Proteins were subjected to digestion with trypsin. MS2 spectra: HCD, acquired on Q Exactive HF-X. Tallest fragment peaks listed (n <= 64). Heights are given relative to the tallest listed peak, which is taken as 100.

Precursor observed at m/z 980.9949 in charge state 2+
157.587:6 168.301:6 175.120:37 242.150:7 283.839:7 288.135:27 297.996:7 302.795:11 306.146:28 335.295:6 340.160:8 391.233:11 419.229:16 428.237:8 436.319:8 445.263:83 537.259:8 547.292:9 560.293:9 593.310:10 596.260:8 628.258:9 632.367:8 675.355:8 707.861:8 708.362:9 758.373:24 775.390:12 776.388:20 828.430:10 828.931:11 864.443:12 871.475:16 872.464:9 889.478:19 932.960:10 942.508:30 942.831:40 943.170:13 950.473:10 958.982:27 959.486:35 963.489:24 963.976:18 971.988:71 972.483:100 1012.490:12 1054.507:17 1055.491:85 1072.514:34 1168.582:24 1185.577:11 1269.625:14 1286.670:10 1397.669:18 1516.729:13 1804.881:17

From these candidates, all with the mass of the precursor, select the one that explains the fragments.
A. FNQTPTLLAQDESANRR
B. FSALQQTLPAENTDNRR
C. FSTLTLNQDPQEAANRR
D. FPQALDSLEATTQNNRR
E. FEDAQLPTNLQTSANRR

Which one? B, FSALQQTLPAENTDNRR. b and y ions matched in the spectrum: 3 for A, 17 for B, 3 for C, 5 for D and 3 for E.

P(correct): 99%
Annotated peaks:
| m/z | ion |
|---|---|
| 175.120 | y1 |
| 242.150 | internal LQ |
| 288.135 | b3-H2O |
| 306.146 | b3 |
| 391.233 | a4 |
| 419.229 | b4 |
| 428.237 | y3-NH3 |
| 445.263 | y3 |
| 547.292 | b5 |
| 560.293 | y4 |
| 593.310 | y10^2 |
| 628.258 | internal PAENTD |
| 675.355 | b6 |
| 707.861 | y12^2 |
| 708.362 | y12^2 iso1 |
| 758.373 | b7-H2O |
| 775.390 | y6 |
| 776.388 | b7 |
| 828.430 | y14^2 |
| 828.931 | y14^2 iso1 |
| 871.475 | b8-H2O |
| 872.464 | b8-NH3 |
| 889.478 | b8 |
| 971.988 | precursor-H2O^2 |
| 972.483 | precursor-NH3^2 |
| 1054.507 | y9-H2O |
| 1055.491 | y9-NH3 |
| 1072.514 | y9 |
| 1168.582 | b11-H2O |
| 1185.577 | y10 |
| 1269.625 | y11-NH3 |
| 1286.670 | y11 |
| 1397.669 | y12-NH3 |
| 1516.729 | b14 |